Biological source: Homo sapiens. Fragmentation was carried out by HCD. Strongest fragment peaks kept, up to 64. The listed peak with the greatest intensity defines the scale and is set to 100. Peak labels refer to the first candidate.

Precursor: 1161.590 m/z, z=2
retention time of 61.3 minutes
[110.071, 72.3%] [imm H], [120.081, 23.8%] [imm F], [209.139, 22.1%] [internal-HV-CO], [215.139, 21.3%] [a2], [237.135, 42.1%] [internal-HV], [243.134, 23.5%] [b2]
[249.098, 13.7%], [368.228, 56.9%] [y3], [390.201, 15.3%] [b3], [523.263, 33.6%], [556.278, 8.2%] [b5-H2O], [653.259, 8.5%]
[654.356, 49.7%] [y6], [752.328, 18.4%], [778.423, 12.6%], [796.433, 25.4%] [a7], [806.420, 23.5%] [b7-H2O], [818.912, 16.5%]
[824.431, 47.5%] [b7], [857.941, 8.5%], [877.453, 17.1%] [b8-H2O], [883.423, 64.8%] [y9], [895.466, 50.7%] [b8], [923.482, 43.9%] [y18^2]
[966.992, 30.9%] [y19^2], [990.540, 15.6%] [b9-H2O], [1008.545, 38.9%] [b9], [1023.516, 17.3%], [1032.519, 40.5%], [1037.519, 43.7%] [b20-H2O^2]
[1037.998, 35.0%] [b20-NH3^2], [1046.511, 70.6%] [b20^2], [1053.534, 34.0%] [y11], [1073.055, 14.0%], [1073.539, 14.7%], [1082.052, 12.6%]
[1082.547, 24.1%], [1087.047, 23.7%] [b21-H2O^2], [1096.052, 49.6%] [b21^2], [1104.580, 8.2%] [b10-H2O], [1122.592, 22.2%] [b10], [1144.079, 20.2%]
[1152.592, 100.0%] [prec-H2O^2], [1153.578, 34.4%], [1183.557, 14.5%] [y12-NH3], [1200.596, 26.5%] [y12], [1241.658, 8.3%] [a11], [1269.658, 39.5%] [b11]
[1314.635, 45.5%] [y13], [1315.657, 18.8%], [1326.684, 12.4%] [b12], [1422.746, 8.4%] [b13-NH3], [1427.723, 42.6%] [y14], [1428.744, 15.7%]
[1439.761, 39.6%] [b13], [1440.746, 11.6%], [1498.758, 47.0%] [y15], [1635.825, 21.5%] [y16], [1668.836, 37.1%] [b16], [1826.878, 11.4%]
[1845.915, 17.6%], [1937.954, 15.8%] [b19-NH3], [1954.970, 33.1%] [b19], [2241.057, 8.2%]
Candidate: ELFSPLHALNFGIGGDGTQHVL
Conf.: fairly high
Mods: none; Monoisotopic mass: 2321.1804 Da; Bond coverage: 15 of 21; Protein match: Platelet-activating factor acetylhydrolase IB subunit alpha1 (PAFAH1B3, Q15102); Precursor neutral mass: 2321.165 Da; Order taken from the database: E1-L2, P5-L6, G14-D16, G17-Q19